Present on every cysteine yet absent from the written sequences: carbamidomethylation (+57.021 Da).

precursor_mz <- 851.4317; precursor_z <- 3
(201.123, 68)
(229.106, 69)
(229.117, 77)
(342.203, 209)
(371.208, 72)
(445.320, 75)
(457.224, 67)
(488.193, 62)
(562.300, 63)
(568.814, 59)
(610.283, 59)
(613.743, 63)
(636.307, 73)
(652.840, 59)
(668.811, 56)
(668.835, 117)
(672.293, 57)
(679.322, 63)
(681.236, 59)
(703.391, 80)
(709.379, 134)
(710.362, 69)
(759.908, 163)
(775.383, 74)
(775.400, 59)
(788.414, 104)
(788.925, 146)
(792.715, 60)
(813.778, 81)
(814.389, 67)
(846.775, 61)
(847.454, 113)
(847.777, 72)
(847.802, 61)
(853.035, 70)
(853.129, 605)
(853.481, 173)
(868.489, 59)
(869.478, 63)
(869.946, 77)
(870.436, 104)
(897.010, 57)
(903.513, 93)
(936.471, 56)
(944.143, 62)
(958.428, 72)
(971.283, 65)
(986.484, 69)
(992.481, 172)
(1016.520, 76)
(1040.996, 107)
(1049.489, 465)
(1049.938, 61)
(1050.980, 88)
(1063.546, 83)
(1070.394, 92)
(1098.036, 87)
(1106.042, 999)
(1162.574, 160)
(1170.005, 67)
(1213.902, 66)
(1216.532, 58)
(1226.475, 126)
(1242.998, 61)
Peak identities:
y4: 445.320
y6 +EE: 703.391
y8 +TV: 903.513
y12(2+): 652.840
y13(2+) +I: 709.379
y14(2+) +T: 759.908
y15(2+) +G: 788.414
y16(2+) +Y: 869.946
y19(2+) +DDE: 1049.489
y20(2+) +I: 1106.042
y21(2+) +I: 1162.574
y21(3+): 775.383
b2 +DL: 229.117
b3 +I: 342.203
b7: 814.389
y19-NH3(2+): 1040.996
a2: 201.123
Leading candidate: DLIIDDEYGTISNEATVEEVAKK - very strong, 99%
Modified residues: none | Error: +7.5 ppm | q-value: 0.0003 | Protein match: CBS domain-containing protein (NEF87_001692, A0ABY6HPI2) | Location: 12-34 | Precursor neutral mass: 2551.273 Da

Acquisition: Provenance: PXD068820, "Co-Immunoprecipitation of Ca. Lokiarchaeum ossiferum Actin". The sample derives from Candidatus Lokiarchaeum ossiferum. Sample details: material: formaldehyde-crosslinked cell lysate; treatment: anti-Lokiactin antibody pull-down; extract: immunoprecipitation, on-bead digest. Proteolysis: trypsin. MS/MS acquired on timsTOF HT.